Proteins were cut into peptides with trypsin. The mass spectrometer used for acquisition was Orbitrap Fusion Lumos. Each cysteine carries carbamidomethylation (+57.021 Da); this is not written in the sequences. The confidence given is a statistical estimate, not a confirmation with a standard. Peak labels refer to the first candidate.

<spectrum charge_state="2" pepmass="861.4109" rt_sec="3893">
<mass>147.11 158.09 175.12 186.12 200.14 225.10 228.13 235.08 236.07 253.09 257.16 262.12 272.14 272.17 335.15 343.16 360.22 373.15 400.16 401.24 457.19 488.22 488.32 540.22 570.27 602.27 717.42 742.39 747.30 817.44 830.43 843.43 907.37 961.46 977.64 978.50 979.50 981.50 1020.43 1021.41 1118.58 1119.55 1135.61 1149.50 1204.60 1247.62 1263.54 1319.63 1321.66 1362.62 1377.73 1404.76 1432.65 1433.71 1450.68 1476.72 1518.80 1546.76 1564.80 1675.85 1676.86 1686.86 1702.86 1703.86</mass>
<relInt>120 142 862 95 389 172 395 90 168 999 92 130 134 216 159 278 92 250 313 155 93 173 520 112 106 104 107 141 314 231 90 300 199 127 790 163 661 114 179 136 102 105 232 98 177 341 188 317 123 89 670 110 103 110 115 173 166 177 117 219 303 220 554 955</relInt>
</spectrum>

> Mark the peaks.
147.11	y1 +K
360.22	y3 +NV
253.09	b2 +DH
400.16	b3 +F
457.19	b4 +G
907.37	b8
1020.43	b9 +I
1149.50	b10 +E
1263.54	b11 +N
1362.62	b12 +V
1247.62	y11-H2O
235.08	b2-H2O
540.22	b5-H2O
225.10	a2

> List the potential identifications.
DHFGTYGEIENVNVK 99%

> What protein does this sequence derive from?
RRM domain-containing protein (g.22451, A0A1B6H2I9, Cuerna arida), residues 69 to 83; it is shared, with other genes numbering 4.

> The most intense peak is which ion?
m/z: 253.09 | Ion: b2 | Description: the first 2 residues (DH), charge 1+